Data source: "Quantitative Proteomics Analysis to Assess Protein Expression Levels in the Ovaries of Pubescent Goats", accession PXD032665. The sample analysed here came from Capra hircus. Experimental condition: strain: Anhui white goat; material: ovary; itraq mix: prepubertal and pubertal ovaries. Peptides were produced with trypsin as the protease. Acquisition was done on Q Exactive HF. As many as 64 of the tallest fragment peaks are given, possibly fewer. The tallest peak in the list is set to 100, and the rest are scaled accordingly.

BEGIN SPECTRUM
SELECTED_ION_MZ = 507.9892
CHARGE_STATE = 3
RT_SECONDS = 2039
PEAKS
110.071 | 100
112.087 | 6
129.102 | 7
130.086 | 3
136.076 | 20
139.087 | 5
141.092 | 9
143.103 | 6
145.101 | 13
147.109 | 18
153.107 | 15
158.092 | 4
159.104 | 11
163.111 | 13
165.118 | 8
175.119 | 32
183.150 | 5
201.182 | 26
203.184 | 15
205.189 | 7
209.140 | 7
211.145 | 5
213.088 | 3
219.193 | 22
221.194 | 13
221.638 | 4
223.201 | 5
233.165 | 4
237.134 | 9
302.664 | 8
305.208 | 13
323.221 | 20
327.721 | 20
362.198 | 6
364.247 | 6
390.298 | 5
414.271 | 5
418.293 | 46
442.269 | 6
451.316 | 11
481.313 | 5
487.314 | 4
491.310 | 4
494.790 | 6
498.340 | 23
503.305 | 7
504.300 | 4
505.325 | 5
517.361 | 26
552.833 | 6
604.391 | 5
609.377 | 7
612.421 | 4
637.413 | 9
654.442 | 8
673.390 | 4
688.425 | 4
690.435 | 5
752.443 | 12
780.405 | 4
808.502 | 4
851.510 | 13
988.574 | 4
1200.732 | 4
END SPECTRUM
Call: (itraq8)-LVHVDRPILR [almost certain]
PTMs: an iTRAQ 8-plex tag on the N-terminus
Theoretical neutral mass: 1520.9458 Da
Peak annotations:
175.119 → y1
498.340 → y4
654.442 → y5
503.305 → y8^2
552.833 → y9^2
418.293 → b1
517.361 → b2
327.721 → b3^2
158.092 → y1-17
481.313 → y4-17
637.413 → y5-17
752.443 → y6-17
851.510 → y7-17
988.574 → y8-17
494.790 → y8-17^2
504.300 → b6-17^2
609.377 → b8-17^2
390.298 → a1
183.150 → int. PI-28
209.140 → int. VH-28
211.145 → int. PI
237.134 → int. VH
110.071 → H immonium
112.087 → R-17 immonium